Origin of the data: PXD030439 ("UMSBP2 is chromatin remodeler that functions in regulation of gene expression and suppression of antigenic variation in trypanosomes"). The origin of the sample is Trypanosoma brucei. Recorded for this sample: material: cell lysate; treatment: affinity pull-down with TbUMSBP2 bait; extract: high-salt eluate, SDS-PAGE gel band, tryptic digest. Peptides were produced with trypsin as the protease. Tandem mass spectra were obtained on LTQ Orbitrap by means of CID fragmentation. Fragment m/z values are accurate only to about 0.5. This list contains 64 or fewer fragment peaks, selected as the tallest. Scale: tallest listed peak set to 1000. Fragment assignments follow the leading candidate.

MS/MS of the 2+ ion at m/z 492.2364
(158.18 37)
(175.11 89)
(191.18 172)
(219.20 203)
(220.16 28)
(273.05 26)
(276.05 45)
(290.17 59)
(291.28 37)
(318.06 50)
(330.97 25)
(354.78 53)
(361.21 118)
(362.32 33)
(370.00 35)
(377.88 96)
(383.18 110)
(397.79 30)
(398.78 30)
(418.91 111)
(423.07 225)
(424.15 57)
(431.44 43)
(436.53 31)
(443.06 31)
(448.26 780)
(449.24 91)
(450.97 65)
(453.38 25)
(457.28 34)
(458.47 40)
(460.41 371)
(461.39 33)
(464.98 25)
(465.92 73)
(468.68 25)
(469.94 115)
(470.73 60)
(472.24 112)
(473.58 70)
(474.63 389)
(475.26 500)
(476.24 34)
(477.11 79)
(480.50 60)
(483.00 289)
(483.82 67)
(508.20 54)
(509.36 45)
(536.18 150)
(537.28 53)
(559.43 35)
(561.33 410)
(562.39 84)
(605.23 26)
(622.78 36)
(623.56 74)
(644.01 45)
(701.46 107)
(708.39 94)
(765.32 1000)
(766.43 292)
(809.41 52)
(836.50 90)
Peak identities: y1-NH3 (158.18), y1 (175.11), a2 (191.18), b2 (219.20), y2 (290.17), y3 (361.21), y3 iso1 (362.32), y7²⁺ (383.18), y8²⁺ (418.91), b4 (423.07), b4 iso1 (424.15), y4 (448.26), y4 iso1 (449.24), b5 (536.18), b5 iso1 (537.28), y5 (561.33), y5 iso1 (562.39), b6-H2O (605.23), y6 (708.39), y7 (765.32), y7 iso1 (766.43), b8 (809.41), y8 (836.50)
Match: FAGM(+15.99)ISADR (very high)
Elemental formula: C41H66N12O14S
Calculated mass: 982.4542 Da
Precursor mass error: +4.1 ppm
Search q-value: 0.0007
Precursor neutral mass: 982.458 Da